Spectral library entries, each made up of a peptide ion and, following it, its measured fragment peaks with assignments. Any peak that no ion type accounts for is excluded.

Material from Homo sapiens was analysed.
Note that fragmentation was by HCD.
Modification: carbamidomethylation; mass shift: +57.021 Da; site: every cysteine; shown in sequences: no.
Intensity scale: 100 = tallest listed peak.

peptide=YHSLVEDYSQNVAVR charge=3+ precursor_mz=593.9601
136.075 100 imm(Y)
158.092 6 y1-NH3
175.118 29 y1
201.123 9 int. SL
216.097 10 int. SQ
225.098 6 int. HS
251.102 14 int. YS
257.160 3 y2-NH3
273.133 7 a2
274.186 14 y2
301.129 48 b2
345.223 55 y3
370.147 6 b3-H2O
388.160 14 b3
444.292 33 y4
483.233 10 b4-H2O
501.241 11 b4
541.310 7 y5-NH3
558.335 82 y5
600.312 27 b5
669.364 20 y6-NH3
686.392 48 y6
729.353 12 b6
756.398 16 y7-NH3
773.424 51 y7
826.373 7 b7-H2O
844.381 57 b7
936.485 6 y8
1007.446 14 b8
1051.511 7 y9
1094.478 5 b9
Est. probability: 99%